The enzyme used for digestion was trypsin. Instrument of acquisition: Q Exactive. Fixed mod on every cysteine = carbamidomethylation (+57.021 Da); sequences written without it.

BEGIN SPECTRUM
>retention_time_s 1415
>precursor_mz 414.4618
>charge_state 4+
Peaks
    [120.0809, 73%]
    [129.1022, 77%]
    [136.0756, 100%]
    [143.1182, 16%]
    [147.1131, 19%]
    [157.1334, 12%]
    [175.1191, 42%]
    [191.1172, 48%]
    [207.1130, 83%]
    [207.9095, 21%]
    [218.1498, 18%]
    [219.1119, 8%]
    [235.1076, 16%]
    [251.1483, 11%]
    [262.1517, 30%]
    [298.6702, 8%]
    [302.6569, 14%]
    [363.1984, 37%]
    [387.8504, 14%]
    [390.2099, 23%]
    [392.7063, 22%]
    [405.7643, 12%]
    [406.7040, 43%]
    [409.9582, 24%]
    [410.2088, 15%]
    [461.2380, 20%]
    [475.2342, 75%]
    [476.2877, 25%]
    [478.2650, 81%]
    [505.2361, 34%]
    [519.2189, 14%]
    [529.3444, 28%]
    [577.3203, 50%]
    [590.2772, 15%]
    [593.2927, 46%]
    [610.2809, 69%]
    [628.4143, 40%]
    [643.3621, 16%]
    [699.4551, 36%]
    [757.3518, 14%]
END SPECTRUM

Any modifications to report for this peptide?
Negative.

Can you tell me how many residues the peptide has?
The peptide has 14 residues.

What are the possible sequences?
REGRPSEHETLTSR
ID confidence: 99%

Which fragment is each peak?
175.1191 y1, 262.1517 y2, 363.1984 y3, 476.2877 y4, 298.6702 b5^2+, 406.7040 b7^2+, 475.2342 b8^2+, 590.2772 b10^2+, 409.9582 parent-18^4+, 410.2088 parent-17^4+

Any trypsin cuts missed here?
1 altogether: after R1.